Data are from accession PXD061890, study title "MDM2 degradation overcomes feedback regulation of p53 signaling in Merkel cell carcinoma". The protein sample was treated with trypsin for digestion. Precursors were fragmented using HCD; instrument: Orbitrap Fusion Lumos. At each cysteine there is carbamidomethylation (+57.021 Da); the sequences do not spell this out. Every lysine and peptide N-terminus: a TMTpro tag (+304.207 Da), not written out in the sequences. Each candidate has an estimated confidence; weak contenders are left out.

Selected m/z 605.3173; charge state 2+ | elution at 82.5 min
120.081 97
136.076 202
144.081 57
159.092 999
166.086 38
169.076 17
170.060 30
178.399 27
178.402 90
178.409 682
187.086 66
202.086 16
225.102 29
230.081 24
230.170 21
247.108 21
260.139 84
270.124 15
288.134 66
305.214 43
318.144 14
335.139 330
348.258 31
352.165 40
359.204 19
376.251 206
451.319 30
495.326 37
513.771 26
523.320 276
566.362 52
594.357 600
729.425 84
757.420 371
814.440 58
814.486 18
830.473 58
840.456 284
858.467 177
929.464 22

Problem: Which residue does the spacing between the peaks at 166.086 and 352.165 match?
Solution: The spacing comes out at 186.079. That corresponds to tryptophan (W), residue mass 186.079.

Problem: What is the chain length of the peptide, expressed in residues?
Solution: 7 amino acid residues.

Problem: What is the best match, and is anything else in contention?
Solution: AFAYTWF (prob. 0.99)

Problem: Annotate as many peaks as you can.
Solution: {"120.081": "immonium F", "136.076": "immonium Y", "159.092": "immonium W", "166.086": "y1", "260.139": "internal-TW-CO", "270.124": "internal-TW-H2O", "288.134": "internal-TW", "305.214": "tag ion", "348.258": "a1", "352.165": "y2", "376.251": "b1", "495.326": "a2", "523.320": "b2", "566.362": "a3", "594.357": "b3", "729.425": "a4", "757.420": "b4", "830.473": "a5", "840.456": "b5-H2O", "858.467": "b5"}

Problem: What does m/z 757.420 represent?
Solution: The ion at m/z 757.420 is b4, corresponding to the first 4 residues (AFAY), charge 1+.

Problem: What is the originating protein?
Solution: Nuclear factor 1 C-type (NFIC, P08651), residues 26 to 32; it is shared, with other genes numbering 1.